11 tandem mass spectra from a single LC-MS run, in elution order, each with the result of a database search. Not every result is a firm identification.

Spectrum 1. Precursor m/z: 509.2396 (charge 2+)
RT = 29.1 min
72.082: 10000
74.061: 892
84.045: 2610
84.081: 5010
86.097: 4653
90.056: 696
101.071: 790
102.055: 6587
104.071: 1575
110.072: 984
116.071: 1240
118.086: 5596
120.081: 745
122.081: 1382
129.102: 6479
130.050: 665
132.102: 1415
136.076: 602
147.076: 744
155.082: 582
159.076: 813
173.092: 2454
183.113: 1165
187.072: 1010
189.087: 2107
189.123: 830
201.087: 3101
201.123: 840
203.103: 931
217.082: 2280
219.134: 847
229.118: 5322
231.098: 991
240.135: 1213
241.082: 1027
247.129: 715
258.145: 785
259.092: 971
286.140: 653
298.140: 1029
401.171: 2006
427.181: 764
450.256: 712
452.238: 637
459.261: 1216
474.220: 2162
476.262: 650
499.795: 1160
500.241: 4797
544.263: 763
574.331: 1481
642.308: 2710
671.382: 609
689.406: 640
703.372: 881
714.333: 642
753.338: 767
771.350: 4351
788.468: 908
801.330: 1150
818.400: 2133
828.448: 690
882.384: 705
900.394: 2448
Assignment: KESEPAEEV [95%]
Protein match: DNA polymerase alpha catalytic subunit (POLA1, P09884)
Annotated peaks:
72.082: 10000 (immonium V)
74.061: 892 (none)
84.045: 2610 (immonium E-H2O)
84.081: 5010 (immonium K-NH3)
86.097: 4653 (none)
90.056: 696 (none)
101.071: 790 (none)
102.055: 6587 (immonium E)
104.071: 1575 (none)
110.072: 984 (none)
116.071: 1240 (none)
118.086: 5596 (y1)
120.081: 745 (none)
122.081: 1382 (none)
129.102: 6479 (none)
130.050: 665 (none)
132.102: 1415 (none)
136.076: 602 (none)
147.076: 744 (none)
155.082: 582 (none)
159.076: 813 (none)
173.092: 2454 (none)
183.113: 1165 (none)
187.072: 1010 (none)
189.087: 2107 (none)
189.123: 830 (none)
201.087: 3101 (none)
201.123: 840 (none)
203.103: 931 (none)
217.082: 2280 (none)
219.134: 847 (none)
229.118: 5322 (y2-H2O)
231.098: 991 (none)
240.135: 1213 (b2-H2O)
241.082: 1027 (none)
247.129: 715 (y2)
258.145: 785 (b2)
259.092: 971 (none)
286.140: 653 (b5++)
298.140: 1029 (EPA internal)
401.171: 2006 (none)
427.181: 764 (EPAE internal)
450.256: 712 (none)
452.238: 637 (none)
459.261: 1216 (none)
474.220: 2162 (b4)
476.262: 650 (none)
499.795: 1160 (none)
500.241: 4797 (none)
544.263: 763 (y5)
574.331: 1481 (none)
642.308: 2710 (b6)
671.382: 609 (none)
689.406: 640 (none)
703.372: 881 (none)
714.333: 642 (none)
753.338: 767 (b7-H2O)
771.350: 4351 (b7)
788.468: 908 (none)
801.330: 1150 (none)
818.400: 2133 (none)
828.448: 690 (none)
882.384: 705 (b8-H2O)
900.394: 2448 (b8)

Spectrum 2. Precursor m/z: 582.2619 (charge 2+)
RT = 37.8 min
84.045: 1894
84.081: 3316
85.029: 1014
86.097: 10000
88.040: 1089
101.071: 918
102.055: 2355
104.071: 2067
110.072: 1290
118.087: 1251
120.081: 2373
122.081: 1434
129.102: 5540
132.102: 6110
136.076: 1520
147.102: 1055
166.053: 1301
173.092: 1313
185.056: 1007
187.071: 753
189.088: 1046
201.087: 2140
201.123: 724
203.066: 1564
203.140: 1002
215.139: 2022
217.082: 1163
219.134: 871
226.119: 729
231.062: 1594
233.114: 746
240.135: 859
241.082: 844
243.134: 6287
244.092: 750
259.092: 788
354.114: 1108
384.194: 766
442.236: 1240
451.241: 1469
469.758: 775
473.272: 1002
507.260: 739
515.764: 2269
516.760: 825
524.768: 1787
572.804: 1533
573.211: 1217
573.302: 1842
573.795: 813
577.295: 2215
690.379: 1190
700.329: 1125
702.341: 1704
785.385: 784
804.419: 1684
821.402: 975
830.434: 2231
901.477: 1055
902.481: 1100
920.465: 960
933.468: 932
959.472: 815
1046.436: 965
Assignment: DDENIRTSDV [95%]
Protein match: Pleckstrin homology domain-containing family A member 2 (PLEKHA2, Q9HB19)
Annotated peaks:
84.045: 1894 (immonium E-H2O)
84.081: 3316 (none)
85.029: 1014 (none)
86.097: 10000 (immonium L/I)
88.040: 1089 (a1)
101.071: 918 (none)
102.055: 2355 (immonium E)
104.071: 2067 (none)
110.072: 1290 (none)
118.087: 1251 (y1)
120.081: 2373 (none)
122.081: 1434 (none)
129.102: 5540 (none)
132.102: 6110 (none)
136.076: 1520 (none)
147.102: 1055 (none)
166.053: 1301 (none)
173.092: 1313 (none)
185.056: 1007 (none)
187.071: 753 (none)
189.088: 1046 (none)
201.087: 2140 (none)
201.123: 724 (none)
203.066: 1564 (a2)
203.140: 1002 (none)
215.139: 2022 (none)
217.082: 1163 (none)
219.134: 871 (none)
226.119: 729 (none)
231.062: 1594 (b2)
233.114: 746 (y2)
240.135: 859 (none)
241.082: 844 (none)
243.134: 6287 (none)
244.092: 750 (none)
259.092: 788 (none)
354.114: 1108 (none)
384.194: 766 (none)
442.236: 1240 (none)
451.241: 1469 (none)
469.758: 775 (none)
473.272: 1002 (none)
507.260: 739 (none)
515.764: 2269 (none)
516.760: 825 (none)
524.768: 1787 (none)
572.804: 1533 (none)
573.211: 1217 (none)
573.302: 1842 (none)
573.795: 813 (none)
577.295: 2215 (y5)
690.379: 1190 (y6)
700.329: 1125 (none)
702.341: 1704 (none)
785.385: 784 (none)
804.419: 1684 (y7)
821.402: 975 (none)
830.434: 2231 (none)
901.477: 1055 (none)
902.481: 1100 (none)
920.465: 960 (none)
933.468: 932 (y8)
959.472: 815 (none)
1046.436: 965 (b9)

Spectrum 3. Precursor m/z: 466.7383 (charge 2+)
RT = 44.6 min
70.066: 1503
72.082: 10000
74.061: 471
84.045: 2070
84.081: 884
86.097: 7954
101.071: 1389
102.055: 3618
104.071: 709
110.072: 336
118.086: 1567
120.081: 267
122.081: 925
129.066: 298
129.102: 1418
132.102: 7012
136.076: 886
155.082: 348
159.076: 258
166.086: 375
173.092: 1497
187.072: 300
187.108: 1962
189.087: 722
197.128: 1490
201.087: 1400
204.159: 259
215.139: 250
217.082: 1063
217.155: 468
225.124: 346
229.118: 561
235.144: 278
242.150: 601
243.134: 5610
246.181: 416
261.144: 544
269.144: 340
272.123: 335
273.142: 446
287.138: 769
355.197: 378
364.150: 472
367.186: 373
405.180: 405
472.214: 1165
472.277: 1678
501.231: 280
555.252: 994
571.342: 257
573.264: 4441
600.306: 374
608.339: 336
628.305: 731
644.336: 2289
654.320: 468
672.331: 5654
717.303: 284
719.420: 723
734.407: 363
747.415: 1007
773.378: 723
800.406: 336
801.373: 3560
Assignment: no reliable match

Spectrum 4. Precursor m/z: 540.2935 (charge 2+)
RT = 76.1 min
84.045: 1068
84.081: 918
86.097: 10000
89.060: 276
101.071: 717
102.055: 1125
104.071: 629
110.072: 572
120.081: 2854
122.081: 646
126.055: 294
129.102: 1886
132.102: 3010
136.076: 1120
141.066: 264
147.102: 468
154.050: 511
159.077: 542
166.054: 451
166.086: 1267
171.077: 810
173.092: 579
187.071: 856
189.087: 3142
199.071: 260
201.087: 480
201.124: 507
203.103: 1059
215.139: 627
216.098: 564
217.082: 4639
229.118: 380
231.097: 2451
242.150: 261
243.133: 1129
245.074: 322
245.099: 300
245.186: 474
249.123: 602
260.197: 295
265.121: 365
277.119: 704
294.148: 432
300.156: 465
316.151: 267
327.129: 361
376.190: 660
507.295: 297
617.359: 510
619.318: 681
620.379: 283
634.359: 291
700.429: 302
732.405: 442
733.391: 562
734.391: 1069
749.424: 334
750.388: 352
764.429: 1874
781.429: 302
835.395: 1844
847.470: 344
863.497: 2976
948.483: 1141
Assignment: SEVFRTDLI [90%]
Annotated peaks:
84.045: 1068 (immonium E-H2O)
84.081: 918 (none)
86.097: 10000 (immonium L/I)
89.060: 276 (none)
101.071: 717 (none)
102.055: 1125 (immonium E)
104.071: 629 (none)
110.072: 572 (none)
120.081: 2854 (immonium F)
122.081: 646 (none)
126.055: 294 (none)
129.102: 1886 (none)
132.102: 3010 (y1)
136.076: 1120 (none)
141.066: 264 (none)
147.102: 468 (none)
154.050: 511 (none)
159.077: 542 (none)
166.054: 451 (none)
166.086: 1267 (none)
171.077: 810 (none)
173.092: 579 (none)
187.071: 856 (none)
189.087: 3142 (a2)
199.071: 260 (b2-H2O)
201.087: 480 (none)
201.124: 507 (EV-CO internal)
203.103: 1059 (none)
215.139: 627 (none)
216.098: 564 (none)
217.082: 4639 (b2)
229.118: 380 (EV internal)
231.097: 2451 (none)
242.150: 261 (none)
243.133: 1129 (none)
245.074: 322 (none)
245.099: 300 (none)
245.186: 474 (y2)
249.123: 602 (none)
260.197: 295 (none)
265.121: 365 (none)
277.119: 704 (none)
294.148: 432 (none)
300.156: 465 (none)
316.151: 267 (b3)
327.129: 361 (none)
376.190: 660 (none)
507.295: 297 (none)
617.359: 510 (y5)
619.318: 681 (b5)
620.379: 283 (none)
634.359: 291 (none)
700.429: 302 (none)
732.405: 442 (none)
733.391: 562 (none)
734.391: 1069 (none)
749.424: 334 (none)
750.388: 352 (none)
764.429: 1874 (y6)
781.429: 302 (none)
835.395: 1844 (b7)
847.470: 344 (none)
863.497: 2976 (y7)
948.483: 1141 (b8)

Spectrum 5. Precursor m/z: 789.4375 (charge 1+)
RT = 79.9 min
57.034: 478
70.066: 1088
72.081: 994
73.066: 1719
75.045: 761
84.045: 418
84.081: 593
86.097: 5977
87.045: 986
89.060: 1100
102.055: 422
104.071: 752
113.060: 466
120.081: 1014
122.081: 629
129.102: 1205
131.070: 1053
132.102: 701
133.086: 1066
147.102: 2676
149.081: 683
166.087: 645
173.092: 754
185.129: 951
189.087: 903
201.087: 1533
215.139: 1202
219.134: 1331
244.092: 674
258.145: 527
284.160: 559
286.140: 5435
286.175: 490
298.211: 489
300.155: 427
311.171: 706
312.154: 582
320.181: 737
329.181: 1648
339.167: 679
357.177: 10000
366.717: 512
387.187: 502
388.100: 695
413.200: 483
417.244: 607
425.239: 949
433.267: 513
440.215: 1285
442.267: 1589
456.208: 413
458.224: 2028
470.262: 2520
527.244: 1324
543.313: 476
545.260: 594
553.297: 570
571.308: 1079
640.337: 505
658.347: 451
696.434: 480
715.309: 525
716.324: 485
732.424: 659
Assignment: GDLAITSL [85%]; else AVDALTSI [10%]
More than one peptide fits the precursor and some of the fragments.
Protein match: Protein RRP5 homolog (PDCD11, Q14690)
Annotated peaks for the first candidate:
57.034: 478 (none)
70.066: 1088 (none)
72.081: 994 (none)
73.066: 1719 (none)
75.045: 761 (none)
84.045: 418 (none)
84.081: 593 (none)
86.097: 5977 (immonium L/I)
87.045: 986 (none)
89.060: 1100 (none)
102.055: 422 (none)
104.071: 752 (none)
113.060: 466 (none)
120.081: 1014 (none)
122.081: 629 (none)
129.102: 1205 (none)
131.070: 1053 (none)
132.102: 701 (y1)
133.086: 1066 (none)
147.102: 2676 (none)
149.081: 683 (none)
166.087: 645 (none)
173.092: 754 (none)
185.129: 951 (LA internal)
189.087: 903 (TS internal)
201.087: 1533 (none)
215.139: 1202 (IT internal)
219.134: 1331 (y2)
244.092: 674 (none)
258.145: 527 (a3)
284.160: 559 (none)
286.140: 5435 (b3)
286.175: 490 (AIT internal)
298.211: 489 (LAI internal)
300.155: 427 (DLA internal)
311.171: 706 (none)
312.154: 582 (none)
320.181: 737 (y3)
329.181: 1648 (a4)
339.167: 679 (b4-H2O)
357.177: 10000 (b4)
366.717: 512 (none)
387.187: 502 (none)
388.100: 695 (none)
413.200: 483 (none)
417.244: 607 (none)
425.239: 949 (none)
433.267: 513 (y4)
440.215: 1285 (none)
442.267: 1589 (a5)
456.208: 413 (none)
458.224: 2028 (none)
470.262: 2520 (b5)
527.244: 1324 (none)
543.313: 476 (a6)
545.260: 594 (none)
553.297: 570 (b6-H2O)
571.308: 1079 (b6)
640.337: 505 (b7-H2O)
658.347: 451 (b7)
696.434: 480 (none)
715.309: 525 (none)
716.324: 485 (none)
732.424: 659 (none)

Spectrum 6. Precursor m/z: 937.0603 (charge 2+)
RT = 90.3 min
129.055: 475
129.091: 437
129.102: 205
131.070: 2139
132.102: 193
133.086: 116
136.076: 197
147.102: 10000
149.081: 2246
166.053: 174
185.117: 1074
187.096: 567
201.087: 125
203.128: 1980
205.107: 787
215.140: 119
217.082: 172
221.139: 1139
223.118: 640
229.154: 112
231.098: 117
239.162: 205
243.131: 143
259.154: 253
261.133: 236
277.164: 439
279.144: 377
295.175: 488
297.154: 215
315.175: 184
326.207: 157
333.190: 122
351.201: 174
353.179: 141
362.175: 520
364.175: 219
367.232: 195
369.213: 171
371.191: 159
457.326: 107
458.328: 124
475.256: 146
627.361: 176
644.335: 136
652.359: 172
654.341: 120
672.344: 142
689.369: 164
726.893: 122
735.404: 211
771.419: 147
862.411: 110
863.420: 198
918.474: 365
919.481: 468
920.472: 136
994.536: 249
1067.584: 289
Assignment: unassigned

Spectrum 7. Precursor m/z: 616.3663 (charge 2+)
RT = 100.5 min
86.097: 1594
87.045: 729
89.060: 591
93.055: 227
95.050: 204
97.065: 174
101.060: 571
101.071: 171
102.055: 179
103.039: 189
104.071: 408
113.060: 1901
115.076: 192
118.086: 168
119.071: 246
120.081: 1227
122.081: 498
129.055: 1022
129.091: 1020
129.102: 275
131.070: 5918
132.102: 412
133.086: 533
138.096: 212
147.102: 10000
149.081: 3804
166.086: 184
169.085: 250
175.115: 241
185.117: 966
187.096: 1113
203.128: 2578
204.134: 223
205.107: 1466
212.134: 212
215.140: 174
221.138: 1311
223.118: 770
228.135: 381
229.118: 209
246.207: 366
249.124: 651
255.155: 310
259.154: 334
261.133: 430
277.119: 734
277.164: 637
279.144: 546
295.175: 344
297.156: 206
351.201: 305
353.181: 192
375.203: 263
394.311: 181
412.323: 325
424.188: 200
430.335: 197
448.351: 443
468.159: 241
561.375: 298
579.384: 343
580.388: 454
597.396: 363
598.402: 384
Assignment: no reliable match

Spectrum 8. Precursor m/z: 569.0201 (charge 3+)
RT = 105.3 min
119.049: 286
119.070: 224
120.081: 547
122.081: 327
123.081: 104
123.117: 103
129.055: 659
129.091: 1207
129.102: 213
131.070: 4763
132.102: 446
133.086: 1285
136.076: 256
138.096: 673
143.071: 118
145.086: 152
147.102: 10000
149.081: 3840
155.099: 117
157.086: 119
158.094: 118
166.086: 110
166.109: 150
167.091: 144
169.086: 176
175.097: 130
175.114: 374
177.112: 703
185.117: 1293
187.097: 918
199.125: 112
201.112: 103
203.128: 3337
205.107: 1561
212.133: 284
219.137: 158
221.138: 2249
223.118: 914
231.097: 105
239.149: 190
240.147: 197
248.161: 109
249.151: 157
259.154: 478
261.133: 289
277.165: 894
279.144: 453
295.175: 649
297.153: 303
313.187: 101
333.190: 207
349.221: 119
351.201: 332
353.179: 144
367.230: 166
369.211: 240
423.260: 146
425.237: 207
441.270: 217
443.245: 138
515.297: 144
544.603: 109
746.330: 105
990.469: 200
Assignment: unknown

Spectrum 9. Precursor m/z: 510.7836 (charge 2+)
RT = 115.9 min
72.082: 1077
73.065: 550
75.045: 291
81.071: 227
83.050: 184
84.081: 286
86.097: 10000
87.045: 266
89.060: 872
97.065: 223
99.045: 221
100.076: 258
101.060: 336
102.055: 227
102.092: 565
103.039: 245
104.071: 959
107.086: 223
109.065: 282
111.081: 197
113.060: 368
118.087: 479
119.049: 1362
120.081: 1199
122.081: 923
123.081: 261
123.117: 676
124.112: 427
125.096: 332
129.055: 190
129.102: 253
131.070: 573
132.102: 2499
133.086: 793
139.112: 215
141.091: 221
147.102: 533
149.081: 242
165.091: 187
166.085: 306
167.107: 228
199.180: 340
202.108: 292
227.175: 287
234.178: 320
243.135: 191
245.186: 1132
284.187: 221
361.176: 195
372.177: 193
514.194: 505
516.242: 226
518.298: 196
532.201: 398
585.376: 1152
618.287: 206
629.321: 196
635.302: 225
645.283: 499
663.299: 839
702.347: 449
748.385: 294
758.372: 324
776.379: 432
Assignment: KEFLEEII [50%]; else LEEQYIIL [25%]
More than one peptide fits the precursor and some of the fragments.
Annotated peaks for the first candidate:
72.082: 1077 (none)
73.065: 550 (none)
75.045: 291 (none)
81.071: 227 (none)
83.050: 184 (none)
84.081: 286 (immonium K-NH3)
86.097: 10000 (immonium L/I)
87.045: 266 (none)
89.060: 872 (none)
97.065: 223 (none)
99.045: 221 (none)
100.076: 258 (none)
101.060: 336 (none)
102.055: 227 (immonium E)
102.092: 565 (none)
103.039: 245 (none)
104.071: 959 (none)
107.086: 223 (none)
109.065: 282 (none)
111.081: 197 (none)
113.060: 368 (none)
118.087: 479 (none)
119.049: 1362 (none)
120.081: 1199 (immonium F)
122.081: 923 (none)
123.081: 261 (none)
123.117: 676 (none)
124.112: 427 (none)
125.096: 332 (none)
129.055: 190 (none)
129.102: 253 (none)
131.070: 573 (none)
132.102: 2499 (y1)
133.086: 793 (none)
139.112: 215 (none)
141.091: 221 (none)
147.102: 533 (none)
149.081: 242 (none)
165.091: 187 (none)
166.085: 306 (none)
167.107: 228 (none)
199.180: 340 (none)
202.108: 292 (none)
227.175: 287 (y2-H2O)
234.178: 320 (none)
243.135: 191 (LE internal)
245.186: 1132 (y2)
284.187: 221 (none)
361.176: 195 (none)
372.177: 193 (LEE internal)
514.194: 505 (none)
516.242: 226 (none)
518.298: 196 (b4)
532.201: 398 (none)
585.376: 1152 (none)
618.287: 206 (none)
629.321: 196 (b5-H2O)
635.302: 225 (none)
645.283: 499 (none)
663.299: 839 (none)
702.347: 449 (none)
748.385: 294 (a6)
758.372: 324 (b6-H2O)
776.379: 432 (b6)

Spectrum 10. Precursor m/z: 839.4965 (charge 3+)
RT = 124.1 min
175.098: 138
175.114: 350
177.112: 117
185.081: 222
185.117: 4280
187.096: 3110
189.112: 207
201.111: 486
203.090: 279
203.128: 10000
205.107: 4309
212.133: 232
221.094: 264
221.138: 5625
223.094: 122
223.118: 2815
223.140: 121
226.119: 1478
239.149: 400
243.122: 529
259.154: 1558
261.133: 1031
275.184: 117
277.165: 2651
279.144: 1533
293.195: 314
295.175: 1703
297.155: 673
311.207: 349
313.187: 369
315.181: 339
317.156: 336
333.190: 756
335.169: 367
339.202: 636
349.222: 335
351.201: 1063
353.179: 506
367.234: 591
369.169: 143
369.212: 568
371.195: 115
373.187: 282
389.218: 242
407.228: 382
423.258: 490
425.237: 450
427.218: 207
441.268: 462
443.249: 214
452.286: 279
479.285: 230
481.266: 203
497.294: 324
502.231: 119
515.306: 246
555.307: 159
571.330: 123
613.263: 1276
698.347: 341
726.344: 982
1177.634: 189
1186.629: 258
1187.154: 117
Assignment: not identified

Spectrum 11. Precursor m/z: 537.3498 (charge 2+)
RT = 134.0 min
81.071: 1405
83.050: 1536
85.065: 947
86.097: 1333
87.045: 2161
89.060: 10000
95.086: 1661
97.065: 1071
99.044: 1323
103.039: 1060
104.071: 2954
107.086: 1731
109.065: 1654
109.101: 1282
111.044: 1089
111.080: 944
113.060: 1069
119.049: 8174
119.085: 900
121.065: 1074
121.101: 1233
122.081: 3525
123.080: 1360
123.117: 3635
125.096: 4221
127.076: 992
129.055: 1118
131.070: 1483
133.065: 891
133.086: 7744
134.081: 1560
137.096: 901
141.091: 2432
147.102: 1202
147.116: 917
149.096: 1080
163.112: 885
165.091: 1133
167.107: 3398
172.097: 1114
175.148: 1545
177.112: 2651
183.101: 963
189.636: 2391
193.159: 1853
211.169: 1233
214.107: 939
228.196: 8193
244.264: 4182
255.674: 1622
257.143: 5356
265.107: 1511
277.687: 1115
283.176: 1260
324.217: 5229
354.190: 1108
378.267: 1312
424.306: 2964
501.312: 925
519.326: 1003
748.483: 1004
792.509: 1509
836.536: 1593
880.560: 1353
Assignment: unassigned

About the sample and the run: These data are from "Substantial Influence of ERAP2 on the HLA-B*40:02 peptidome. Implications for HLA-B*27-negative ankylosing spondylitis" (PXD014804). Sample origin: Homo sapiens. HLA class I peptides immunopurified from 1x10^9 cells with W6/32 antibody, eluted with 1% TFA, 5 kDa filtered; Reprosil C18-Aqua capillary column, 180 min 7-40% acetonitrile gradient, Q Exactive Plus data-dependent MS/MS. The sample: strain: HMy2.C1R transfected with HLA-B*40:02; material: B lymphoblastoid cells; extract: HLA class I-bound peptides (W6/32 immunoaffinity, acid elution). There was no protease digestion in this experiment. Which fragmentation method? HCD.